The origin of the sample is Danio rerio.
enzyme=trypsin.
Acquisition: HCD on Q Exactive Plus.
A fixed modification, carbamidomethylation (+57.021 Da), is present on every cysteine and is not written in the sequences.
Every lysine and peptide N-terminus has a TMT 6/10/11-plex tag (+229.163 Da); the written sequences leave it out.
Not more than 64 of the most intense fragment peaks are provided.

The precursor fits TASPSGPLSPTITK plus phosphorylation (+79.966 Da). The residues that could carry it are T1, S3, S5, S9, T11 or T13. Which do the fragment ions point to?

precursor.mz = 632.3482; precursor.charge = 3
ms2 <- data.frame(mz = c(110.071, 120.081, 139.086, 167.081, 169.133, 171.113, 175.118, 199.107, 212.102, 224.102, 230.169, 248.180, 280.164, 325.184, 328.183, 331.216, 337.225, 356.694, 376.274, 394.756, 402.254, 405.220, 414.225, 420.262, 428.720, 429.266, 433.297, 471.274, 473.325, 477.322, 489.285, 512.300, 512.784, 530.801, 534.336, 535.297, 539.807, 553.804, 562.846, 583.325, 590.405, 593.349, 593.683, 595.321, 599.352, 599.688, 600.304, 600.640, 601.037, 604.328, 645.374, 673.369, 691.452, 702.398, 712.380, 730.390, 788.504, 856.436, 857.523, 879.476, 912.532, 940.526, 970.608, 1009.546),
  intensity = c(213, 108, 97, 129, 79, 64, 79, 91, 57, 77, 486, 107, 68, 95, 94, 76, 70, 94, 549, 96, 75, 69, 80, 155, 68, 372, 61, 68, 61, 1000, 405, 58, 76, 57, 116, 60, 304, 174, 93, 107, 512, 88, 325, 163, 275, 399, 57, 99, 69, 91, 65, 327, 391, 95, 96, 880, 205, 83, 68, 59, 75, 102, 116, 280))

site: S9 | peptide: TASPSGPLS[+79.9663]PTITK. For y5++ at 394.756, y4 at 691.452 and y5 at 788.504, S9 gives a match and placement on T11 gives none. Modification at S9 explains y8++ at 583.325, b5 at 673.369 and b6 at 730.390; modification at S5 does not. For y2 at 477.322, y3 at 590.405 and y4 at 691.452, S9 gives a match and placement on T13 gives none.

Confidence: confident, 99%
Assignments: 376.274 y1; 477.322 y2; 590.405 y3; 691.452 y4; 788.504 y5; 394.756 y5++; 583.325 y8++; 331.216 b1; 402.254 b2; 489.285 b3; 673.369 b5; 730.390 b6; 940.526 b8; 337.225 y4-H2O++; 857.523 y6-H3PO4; 429.266 y6-H3PO4++; 970.608 y7-H3PO4; 534.336 y8-H3PO4++; 562.846 y9-H3PO4++; 471.274 b3-H2O; 712.380 b6-H2O; 1009.546 b9-H3PO4; 645.374 a5; 702.398 a6; 912.532 a8; 599.688 prec-H3PO4+++; 171.113 int PT-CO; 199.107 int PT; 230.169 cleaved tag